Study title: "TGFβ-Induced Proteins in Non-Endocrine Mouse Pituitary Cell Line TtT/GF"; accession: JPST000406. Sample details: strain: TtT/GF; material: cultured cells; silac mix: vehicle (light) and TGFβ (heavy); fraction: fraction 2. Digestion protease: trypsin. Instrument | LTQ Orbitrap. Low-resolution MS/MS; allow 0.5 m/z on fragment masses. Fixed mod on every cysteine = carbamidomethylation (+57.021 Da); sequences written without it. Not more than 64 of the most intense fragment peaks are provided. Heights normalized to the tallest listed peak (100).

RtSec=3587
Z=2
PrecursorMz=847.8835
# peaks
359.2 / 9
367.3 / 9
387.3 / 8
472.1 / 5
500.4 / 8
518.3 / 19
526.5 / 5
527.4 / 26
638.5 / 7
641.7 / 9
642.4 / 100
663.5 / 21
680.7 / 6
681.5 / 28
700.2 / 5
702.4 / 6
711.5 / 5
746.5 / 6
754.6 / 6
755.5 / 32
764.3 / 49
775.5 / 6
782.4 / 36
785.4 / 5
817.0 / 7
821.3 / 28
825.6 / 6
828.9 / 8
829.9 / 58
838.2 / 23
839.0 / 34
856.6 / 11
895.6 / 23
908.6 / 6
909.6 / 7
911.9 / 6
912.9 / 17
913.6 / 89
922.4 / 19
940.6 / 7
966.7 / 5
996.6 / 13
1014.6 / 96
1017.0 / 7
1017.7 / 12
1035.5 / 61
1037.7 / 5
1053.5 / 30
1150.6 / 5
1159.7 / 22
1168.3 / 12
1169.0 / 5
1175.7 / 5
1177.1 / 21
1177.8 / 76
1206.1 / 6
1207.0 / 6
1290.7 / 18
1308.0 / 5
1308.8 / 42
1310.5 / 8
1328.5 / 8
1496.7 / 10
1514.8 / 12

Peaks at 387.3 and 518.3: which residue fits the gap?
Taking the difference yields 131.0, in agreement with methionine (M), residue mass 131.0.

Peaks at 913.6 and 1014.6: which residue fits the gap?
Gap 101.0: threonine (T), residue mass 101.0.

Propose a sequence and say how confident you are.
GTDIMYTGTLDCWR[Label:13C(6)] (very high)

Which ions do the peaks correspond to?
m/z 642.4: y4
m/z 1014.6: y8
m/z 913.6: y7
m/z 1177.8: y9
m/z 1035.5: b10-18
m/z 764.3: b7-18
m/z 1308.8: y10
m/z 782.4: b7
m/z 839.0: prec-18(2+)
m/z 755.5: y5
m/z 1053.5: b10
m/z 821.3: b8-18
m/z 681.5: b6
m/z 527.4: y3
m/z 895.6: y7-18
m/z 1159.7: y9-18
m/z 663.5: b6-18
m/z 922.4: b9-18
m/z 518.3: b5
m/z 1290.7: y10-18
m/z 996.6: y8-18
m/z 1514.8: b13
m/z 856.6: y6
m/z 1496.7: b13-18
m/z 367.3: y2
m/z 359.2: a4
m/z 1310.5: b12-18
m/z 500.4: b5-18
m/z 387.3: b4
m/z 1328.5: b12
m/z 940.6: b9
m/z 702.4: y11-18(2+)
m/z 754.6: a7
m/z 711.5: y11(2+)
m/z 1150.6: b11-18

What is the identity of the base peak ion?
m/z 642.4: y4, the last 4 residues (DCWR), charge 1+.

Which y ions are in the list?
y2, y3, y4, y5, y6, y7, y8, y9, y10 and y11.

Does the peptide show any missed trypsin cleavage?
There are none.